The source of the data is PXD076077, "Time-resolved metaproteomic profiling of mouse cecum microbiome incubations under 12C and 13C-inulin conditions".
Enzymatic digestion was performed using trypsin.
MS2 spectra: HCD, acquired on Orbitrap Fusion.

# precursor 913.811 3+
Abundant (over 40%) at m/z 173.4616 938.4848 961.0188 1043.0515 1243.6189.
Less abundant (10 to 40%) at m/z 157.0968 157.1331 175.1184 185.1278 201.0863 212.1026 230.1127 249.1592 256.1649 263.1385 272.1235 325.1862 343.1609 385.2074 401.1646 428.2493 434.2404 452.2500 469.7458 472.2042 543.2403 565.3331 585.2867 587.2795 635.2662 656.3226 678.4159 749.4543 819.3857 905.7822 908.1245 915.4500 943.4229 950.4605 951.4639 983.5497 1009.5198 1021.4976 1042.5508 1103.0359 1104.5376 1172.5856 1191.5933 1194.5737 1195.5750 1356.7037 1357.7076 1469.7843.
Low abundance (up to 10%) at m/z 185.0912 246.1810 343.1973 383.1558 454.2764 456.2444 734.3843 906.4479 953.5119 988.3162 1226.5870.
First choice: AIAEAEAYPGPSLIIAYAPC[Carbamidomethyl]INHGIK, probability 0.75; alternatively AIAEAEAYPGPSLIIAYAPC[Carbamidomethyl]INHGLK, probability 0.25
Mass alone cannot separate the I and L versions.
Observed mass: 2738.411 Da
Interpreted peaks for the leading candidate: 157.0968 [int. PS-CO] | 157.1331 [a2] | 185.0912 [int. PS] | 185.1278 [b2] | 201.0863 [int. AE] | 256.1649 [b3] | 272.1235 [int. AEA] | 385.2074 [b4] | 401.1646 [int. AEAE] | 428.2493 [a5] | 452.2500 [int. PGPSL] | 454.2764 [y4] | 456.2444 [b5] | 469.7458 [y8 2+] | 565.3331 [int. PGPSLI] | 585.2867 [b6] | 656.3226 [b7] | 819.3857 [b8] | 908.1245 [parent-NH3 3+] | 938.4848 [y8] | 961.0188 [y18 2+] | 1009.5198 [y9] | 1042.5508 [y19 2+] | 1043.0515 [y19 2+ iso1] | 1172.5856 [y10] | 1226.5870 [y11-NH3] | 1243.6189 [y11] | 1356.7037 [y12] | 1357.7076 [y12 iso1] | 1469.7843 [y13]